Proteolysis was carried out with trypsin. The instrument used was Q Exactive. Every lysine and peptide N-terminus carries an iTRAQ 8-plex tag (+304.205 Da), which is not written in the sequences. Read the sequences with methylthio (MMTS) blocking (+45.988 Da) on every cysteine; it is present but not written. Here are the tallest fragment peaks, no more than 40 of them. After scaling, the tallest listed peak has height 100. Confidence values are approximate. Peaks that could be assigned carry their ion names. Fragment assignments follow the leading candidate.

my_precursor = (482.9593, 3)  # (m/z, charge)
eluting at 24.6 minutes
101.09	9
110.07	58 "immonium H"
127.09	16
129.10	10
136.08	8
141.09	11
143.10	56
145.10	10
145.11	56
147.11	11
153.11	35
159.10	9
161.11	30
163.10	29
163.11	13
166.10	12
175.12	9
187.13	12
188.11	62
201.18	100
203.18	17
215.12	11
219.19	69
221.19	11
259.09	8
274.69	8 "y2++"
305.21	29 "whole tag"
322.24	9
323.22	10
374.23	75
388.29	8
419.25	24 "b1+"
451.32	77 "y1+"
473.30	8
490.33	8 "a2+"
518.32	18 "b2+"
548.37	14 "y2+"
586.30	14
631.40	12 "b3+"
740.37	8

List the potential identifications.
NVIMHPK
Match confidence: 90%

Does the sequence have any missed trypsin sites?
No, none.

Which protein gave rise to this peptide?
Transmembrane protease serine 3 (Tmprss3, A0A0V1K2U1), residues 538 to 544; the same sequence is also encoded elsewhere (other genes: 3).

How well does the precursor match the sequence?
Expected m/z 482.9619; deviation -5.3 ppm.

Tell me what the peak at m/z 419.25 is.
The ion b1+ accounts for m/z 419.25: the first residue (N), charge 1+.